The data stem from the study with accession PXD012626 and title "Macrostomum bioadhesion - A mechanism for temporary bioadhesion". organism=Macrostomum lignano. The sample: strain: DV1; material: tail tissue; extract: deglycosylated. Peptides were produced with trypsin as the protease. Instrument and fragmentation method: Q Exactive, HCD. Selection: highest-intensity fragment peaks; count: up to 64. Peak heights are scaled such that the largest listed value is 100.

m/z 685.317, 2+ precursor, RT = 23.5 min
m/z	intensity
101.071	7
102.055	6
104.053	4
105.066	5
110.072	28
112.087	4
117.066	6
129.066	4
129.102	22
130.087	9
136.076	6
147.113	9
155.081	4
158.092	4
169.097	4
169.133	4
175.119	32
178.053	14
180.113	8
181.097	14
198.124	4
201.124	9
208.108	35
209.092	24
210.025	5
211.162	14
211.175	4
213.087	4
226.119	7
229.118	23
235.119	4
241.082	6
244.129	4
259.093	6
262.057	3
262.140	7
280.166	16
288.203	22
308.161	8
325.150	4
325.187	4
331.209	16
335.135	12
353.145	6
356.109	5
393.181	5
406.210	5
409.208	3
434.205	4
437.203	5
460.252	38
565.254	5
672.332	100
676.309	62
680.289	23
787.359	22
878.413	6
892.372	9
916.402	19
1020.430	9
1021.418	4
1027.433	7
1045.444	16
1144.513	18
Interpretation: QPVEEDPDEGVR
Chance of being right: 0.99
Runners-up: none
Mods: none | Formula: C56H88N16O24 | Calculated mass: 1368.6157 Da | Share of listed intensity explained: 65% | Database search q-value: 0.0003 | Precursor neutral mass: 1368.619 Da | Order not fixed by the main ion series: Q1-P2, P7-D8, G10-V11
Assigned peaks: y1 at 175.119 | y3 at 331.209 | y4 at 460.252 | y6 at 672.332 | y7 at 787.359 | y8 at 916.402 | y9 at 1045.444 | y10 at 1144.513 | b2 at 226.119 | b3 at 325.187 | y1-NH3 at 158.092 | y9-H2O at 1027.433 | b2-H2O at 208.108 | b2-NH3 at 209.092 | b3-NH3 at 308.161 | b4-NH3 at 437.203 | b6-H2O at 680.289 | b8-H2O at 892.372 | b9-H2O at 1021.418 | a1 at 101.071 | a2 at 198.124 | prec-H2O++ at 676.309 | internal VE-CO at 201.124 | internal DP at 213.087 | internal VE at 229.118 | internal EE-H2O at 241.082 | internal EE at 259.093 | Imm-E at 102.055 | Imm-R-NH3 at 112.087